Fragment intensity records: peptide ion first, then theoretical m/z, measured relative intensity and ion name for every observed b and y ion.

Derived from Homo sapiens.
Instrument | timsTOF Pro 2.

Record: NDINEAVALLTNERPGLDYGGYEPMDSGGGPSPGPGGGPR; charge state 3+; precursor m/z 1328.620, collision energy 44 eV
386.2146|72 <y4>
586.2467|52 <b5>
597.3104|58 <y7>
657.2839|52 <b6>
694.3631|49 <y8>
740.3359|76 <y17++>
756.3522|79 <b7>
777.3995|75 <b14++>
804.8572|16 <y18++>
827.3893|52 <b8>
878.4479|54 <y10>
914.8996|46 <y20++>
940.4734|75 <b9>
1053.5575|28 <b10>
1078.5345|100 <b20++>
1107.0453|24 <b21++>
1136.5443|38 <y14>
1154.6052|54 <b11>
1415.6279|52 <y29++>
1466.1517|78 <y30++>
1522.6937|58 <y31++>
1553.7919|31 <b14>
1608.7072|62 <y18>
1614.7544|32 <y33++>

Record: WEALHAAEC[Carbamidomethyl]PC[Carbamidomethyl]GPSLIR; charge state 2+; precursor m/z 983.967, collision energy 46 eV
288.2030|22 <y2>
316.1292|43 <b2>
387.1663|100 <b3>
500.2504|19 <b4>
585.3719|20 <y5>
637.3093|95 <b5>
642.3933|22 <y6>
708.3464|98 <b6>
779.3835|47 <b7>
802.4240|33 <y7>
899.4767|62 <y8>
908.4261|35 <b8>
1059.5074|46 <y9>
1068.4568|41 <b9>
1188.5500|29 <y10>
1259.5872|31 <y11>
1325.5402|28 <b11>
1330.6243|23 <y12>
1467.6831|20 <y13>

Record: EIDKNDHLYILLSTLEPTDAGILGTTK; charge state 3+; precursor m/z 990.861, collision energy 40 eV
243.1339|14 <b2>
248.1605|7 <y2>
349.2082|16 <y3>
406.2296|30 <y4>
426.6960|21 <b7++>
483.2380|11 <b8++>
519.3137|36 <y5>
537.2955|56 <y11++>
564.7697|34 <b9++>
600.2988|8 <b5>
601.8168|7 <y12++>
621.3117|47 <b10++>
632.3978|4 <y6>
658.3588|14 <y13++>
677.8537|54 <b11++>
689.4192|30 <y7>
708.8827|6 <y14++>
715.3257|4 <b6>
734.3958|56 <b12++>
752.3987|14 <y15++>
760.4564|13 <y8>
777.9117|32 <b13++>
808.9407|9 <y16++>
828.4356|18 <b14++>
852.3846|18 <b7>
865.4827|10 <y17++>
875.4833|16 <y9>
884.9776|21 <b15++>
922.0248|14 <y18++>
949.4989|96 <b16++>
965.4687|15 <b8>
976.5309|19 <y10>
998.0253|10 <b17++>
1048.5492|7 <b18++>
1073.5837|100 <y11>
1106.0626|14 <b19++>
1128.5320|14 <b9>
1128.6279|4 <y21++>
1141.5812|16 <b20++>
1202.6263|44 <y12>
1226.6339|13 <b22++>
1241.6161|7 <b10>
1283.1760|2 <b23++>
1311.6866|12 <b24++>
1315.7103|7 <y13>
1354.7002|8 <b11>
1362.2106|6 <b25++>
1412.7344|8 <b26++>
1416.7581|13 <y14>
1467.7842|9 <b12>
1503.7900|6 <y15>
1554.8163|6 <b13>
1616.8741|4 <y16>
1655.8639|8 <b14>

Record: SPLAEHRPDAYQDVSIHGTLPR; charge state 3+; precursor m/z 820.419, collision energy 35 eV
369.2133|38 <b4>
440.7536|100 <y8++>
486.3035|38 <y4>
490.2878|13 <y9++>
543.3250|51 <y5>
619.3016|45 <b11++>
680.3839|28 <y6>
790.3786|64 <b14++>
791.4158|80 <b7>
833.8947|56 <b15++>
880.4999|56 <y8>
979.5684|39 <y9>
1081.5405|52 <y19++>
1094.5427|58 <b20++>

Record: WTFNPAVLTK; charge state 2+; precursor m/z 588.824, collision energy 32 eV
288.1343|68 <b2>
361.2445|50 <y3>
460.3130|19 <y4>
531.3501|27 <y5>
628.4028|42 <y6>
646.2984|35 <b5>
742.4457|51 <y7>
816.4039|41 <b7>
889.5142|100 <y8>
990.5619|33 <y9>

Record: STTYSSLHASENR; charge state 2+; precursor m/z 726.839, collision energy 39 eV
453.1980|70 <b4>
576.2736|99 <y5>
713.3325|100 <y6>
826.4166|60 <y7>
877.4050|30 <b8>
913.4486|53 <y8>
1000.4807|65 <y9>